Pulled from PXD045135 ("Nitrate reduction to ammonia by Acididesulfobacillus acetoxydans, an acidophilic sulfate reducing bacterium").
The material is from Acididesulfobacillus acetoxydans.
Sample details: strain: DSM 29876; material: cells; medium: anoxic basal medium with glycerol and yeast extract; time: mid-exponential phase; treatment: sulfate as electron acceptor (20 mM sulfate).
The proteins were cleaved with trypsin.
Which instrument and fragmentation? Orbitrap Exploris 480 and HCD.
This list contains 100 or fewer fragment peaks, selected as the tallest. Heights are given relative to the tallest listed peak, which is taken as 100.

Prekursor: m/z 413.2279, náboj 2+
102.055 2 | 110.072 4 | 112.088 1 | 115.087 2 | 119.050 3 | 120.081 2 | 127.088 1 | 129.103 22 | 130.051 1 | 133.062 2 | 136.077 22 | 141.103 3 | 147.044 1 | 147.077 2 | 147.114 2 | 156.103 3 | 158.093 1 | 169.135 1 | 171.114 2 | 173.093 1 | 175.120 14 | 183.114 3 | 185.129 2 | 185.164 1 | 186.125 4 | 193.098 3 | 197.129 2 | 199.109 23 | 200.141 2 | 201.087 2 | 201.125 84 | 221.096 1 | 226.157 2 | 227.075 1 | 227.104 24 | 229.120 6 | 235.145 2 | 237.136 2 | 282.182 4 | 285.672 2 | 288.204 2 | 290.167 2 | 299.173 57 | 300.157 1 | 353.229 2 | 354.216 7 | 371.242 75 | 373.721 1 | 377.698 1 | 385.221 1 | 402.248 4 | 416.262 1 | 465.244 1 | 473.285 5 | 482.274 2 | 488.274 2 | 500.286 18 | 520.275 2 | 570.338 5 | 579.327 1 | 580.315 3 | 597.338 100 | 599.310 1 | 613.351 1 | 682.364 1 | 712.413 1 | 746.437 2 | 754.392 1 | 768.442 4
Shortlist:
* DIPEPVR [good]
Chemical formula: C36H60N10O12 | Precursor error: +2.5 ppm | Share of listed intensity explained: 75% | Bonds covered: 4 of 6 | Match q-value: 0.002 | Protein's organism: Acididesulfobacillus acetoxydans | Precursor neutral mass: 824.441 Da
Ions assigned:
| m/z | ion |
|---|---|
| 175.120 | y1 |
| 371.242 | y3 |
| 500.286 | y4 |
| 597.338 | y5 |
| 299.173 | y5++ |
| 229.120 | b2 |
| 158.093 | y1-NH3 |
| 353.229 | y3-H2O |
| 354.216 | y3-NH3 |
| 482.274 | y4-H2O |
| 579.327 | y5-H2O |
| 580.315 | y5-NH3 |
| 290.167 | y5-H2O++ |
| 201.125 | a2 |
| 169.135 | internal PV-CO |
| 197.129 | internal PV |
| 199.109 | internal PE-CO |
| 227.104 | internal PE |
| 102.055 | E immonium |
| 112.088 | R-NH3 immonium |
Probably co-isolated: YGKYGLAKPTPANLR (4+, m/z 412.99): y2 288.204, y3 402.248, y4 473.285, y5 570.338, b6 682.364, y7 768.442